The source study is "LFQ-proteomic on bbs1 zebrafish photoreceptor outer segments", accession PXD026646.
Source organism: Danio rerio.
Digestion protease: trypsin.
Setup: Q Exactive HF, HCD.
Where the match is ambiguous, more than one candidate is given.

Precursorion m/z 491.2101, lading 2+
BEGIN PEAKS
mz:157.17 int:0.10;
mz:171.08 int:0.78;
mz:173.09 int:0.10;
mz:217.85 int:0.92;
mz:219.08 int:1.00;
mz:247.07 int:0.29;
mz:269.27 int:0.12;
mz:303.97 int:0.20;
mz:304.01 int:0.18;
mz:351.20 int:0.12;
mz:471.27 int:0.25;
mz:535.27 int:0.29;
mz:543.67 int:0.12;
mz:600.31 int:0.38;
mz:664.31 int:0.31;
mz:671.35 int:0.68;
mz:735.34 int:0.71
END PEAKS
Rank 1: DMAENVM[Oxidation]R [90%]
Elemental formula: C37H64N12O15S2 | Calculated mass: 980.4056 Da | Bonds covered: 3 of 7 | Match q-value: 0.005 | Source protein: Transketolase (tkta, E7F8S4) | Position in protein: 265-272
Fragment annotation:
BEGIN PEAKS
mz:157.17 int:0.10 [n/a];
mz:171.08 int:0.78 [n/a];
mz:173.09 int:0.10 [n/a];
mz:217.85 int:0.92 [n/a];
mz:219.08 int:1.00 [a2];
mz:247.07 int:0.29 [b2];
mz:269.27 int:0.12 [n/a];
mz:303.97 int:0.20 [n/a];
mz:304.01 int:0.18 [n/a];
mz:351.20 int:0.12 [n/a];
mz:471.27 int:0.25 [y4-64];
mz:535.27 int:0.29 [y4];
mz:543.67 int:0.12 [n/a];
mz:600.31 int:0.38 [y5-64];
mz:664.31 int:0.31 [y5];
mz:671.35 int:0.68 [y6-64];
mz:735.34 int:0.71 [y6]
END PEAKS